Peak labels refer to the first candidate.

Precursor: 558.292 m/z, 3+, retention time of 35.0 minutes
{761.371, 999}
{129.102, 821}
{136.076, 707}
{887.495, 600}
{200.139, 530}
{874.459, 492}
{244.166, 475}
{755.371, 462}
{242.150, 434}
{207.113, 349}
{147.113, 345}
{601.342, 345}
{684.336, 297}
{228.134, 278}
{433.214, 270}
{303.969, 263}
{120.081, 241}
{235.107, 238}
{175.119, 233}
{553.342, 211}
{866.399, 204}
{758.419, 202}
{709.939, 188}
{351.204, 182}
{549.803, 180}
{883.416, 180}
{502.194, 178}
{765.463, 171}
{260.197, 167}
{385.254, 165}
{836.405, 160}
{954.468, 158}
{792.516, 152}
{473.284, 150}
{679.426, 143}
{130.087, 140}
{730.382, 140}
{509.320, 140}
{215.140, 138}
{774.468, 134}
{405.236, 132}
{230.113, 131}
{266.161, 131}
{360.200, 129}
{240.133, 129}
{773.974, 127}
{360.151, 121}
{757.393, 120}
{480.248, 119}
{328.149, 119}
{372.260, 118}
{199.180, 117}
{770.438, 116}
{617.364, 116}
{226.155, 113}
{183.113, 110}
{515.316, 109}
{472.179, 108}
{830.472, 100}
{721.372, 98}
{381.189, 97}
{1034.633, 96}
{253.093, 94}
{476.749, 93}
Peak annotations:
147.113,y1 +K
260.197,y2 +L
721.372,y7
836.405,y8 +D
253.093,b2 +HD
480.248,b4 +VK
476.749,b8^2
129.102,y1-H2O
130.087,y1-NH3
755.371,b14-NH3^2
120.081,imm F
Peptide: HDVKFPLDSTGSELK
Confidence: 0.90
Mods: none; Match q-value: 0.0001; Protein match: Ubiquitin domain-containing protein UBFD1 (UBFD1, O14562); Species: Homo sapiens; Observed mass: 1671.854 Da
Probably mixed in: AGIIC[Carbamidomethyl]QLNAR (2+, m/z 558.31): y1 175.119, b3 242.150, y3 360.200, y4 473.284, y5 601.342, y6 761.371, y7 874.459

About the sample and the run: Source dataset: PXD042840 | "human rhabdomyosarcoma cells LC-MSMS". Sample organism: Homo sapiens. Recorded for this sample: strain: RD cell line; EV-A71 strain H; material: cells; medium: DMEM with 2% FBS; treatment: EV-A71 infection + Pien Tze Huang; dose: 20 µg/mL Pien Tze Huang; MOI 0.01; time: 24 h. The digestion used trypsin. Instrument: Q Exactive HF; fragmentation: HCD.